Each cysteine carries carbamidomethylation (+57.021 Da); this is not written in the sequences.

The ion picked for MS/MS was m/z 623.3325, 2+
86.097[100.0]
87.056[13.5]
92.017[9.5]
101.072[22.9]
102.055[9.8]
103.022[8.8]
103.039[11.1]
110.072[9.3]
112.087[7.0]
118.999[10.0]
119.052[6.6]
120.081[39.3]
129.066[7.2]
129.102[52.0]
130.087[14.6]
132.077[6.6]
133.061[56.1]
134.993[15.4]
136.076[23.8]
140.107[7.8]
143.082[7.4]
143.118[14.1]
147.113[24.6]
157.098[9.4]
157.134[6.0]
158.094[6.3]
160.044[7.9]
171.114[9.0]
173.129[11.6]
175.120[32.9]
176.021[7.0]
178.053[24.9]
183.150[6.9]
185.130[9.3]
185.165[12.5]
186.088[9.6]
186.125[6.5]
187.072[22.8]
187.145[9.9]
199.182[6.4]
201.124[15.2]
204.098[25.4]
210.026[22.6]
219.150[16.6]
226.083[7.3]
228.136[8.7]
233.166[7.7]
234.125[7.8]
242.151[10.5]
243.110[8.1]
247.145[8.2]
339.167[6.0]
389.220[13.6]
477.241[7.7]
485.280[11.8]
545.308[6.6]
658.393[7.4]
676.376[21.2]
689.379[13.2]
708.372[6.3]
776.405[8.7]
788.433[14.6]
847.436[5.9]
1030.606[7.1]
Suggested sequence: FVQGLLQNAAAN
Match probability: 80%
Close rivals: none close
Peak labels:
ion	m/z
y1	133.061
y2	204.098
b2	247.145
b5	545.308
b6	658.393
y2-H2O	186.088
y2-NH3	187.072
a2	219.150
Imm-L/I	86.097
Imm-N	87.056
Imm-Q	101.072
Imm-F	120.081

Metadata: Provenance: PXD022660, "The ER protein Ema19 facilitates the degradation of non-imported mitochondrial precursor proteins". The study covers Chlamydomonas reinhardtii and Saccharomyces cerevisiae. The sample: material: cell lysate; medium: full medium with 2% glucose; extract: GFP-Trap co-immunoprecipitation, on-bead tryptic digest. For digestion, trypsin was used. Data acquired on Q Exactive HF. The software merged each recognised isotope cluster into one peak at charge 1.